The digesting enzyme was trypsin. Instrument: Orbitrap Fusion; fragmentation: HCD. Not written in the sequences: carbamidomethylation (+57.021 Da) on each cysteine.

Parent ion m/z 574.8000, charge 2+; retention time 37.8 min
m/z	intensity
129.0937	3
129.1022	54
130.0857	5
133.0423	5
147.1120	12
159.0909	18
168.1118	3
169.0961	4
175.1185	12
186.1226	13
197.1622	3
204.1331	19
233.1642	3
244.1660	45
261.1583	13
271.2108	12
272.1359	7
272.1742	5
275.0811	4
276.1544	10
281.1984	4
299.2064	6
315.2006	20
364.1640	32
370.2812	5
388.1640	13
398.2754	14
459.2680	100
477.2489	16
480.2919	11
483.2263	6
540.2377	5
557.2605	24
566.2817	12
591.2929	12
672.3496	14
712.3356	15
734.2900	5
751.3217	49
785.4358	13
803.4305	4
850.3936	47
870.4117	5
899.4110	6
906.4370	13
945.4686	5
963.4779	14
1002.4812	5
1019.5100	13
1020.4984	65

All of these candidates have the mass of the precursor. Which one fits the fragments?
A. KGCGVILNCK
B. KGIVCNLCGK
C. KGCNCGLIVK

Answer: B, KGIVCNLCGK.

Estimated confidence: 99%
Fragment assignments:
129.10 y1-18
130.09 y1-17
133.04 C(cam) immonium
147.11 y1
168.11 b2-18
169.10 b2-17
186.12 b2
204.13 y2
271.21 a3
275.08 int CN
281.20 b3-18
299.21 b3
364.16 y3
370.28 a4
388.16 int CNL
398.28 b4
477.25 y4
566.28 p-17(2+)
591.29 y5
672.35 b6
734.29 y6-17
751.32 y6
785.44 b7
850.39 y7
945.47 b8
963.48 y8
1002.48 b9
1020.50 y9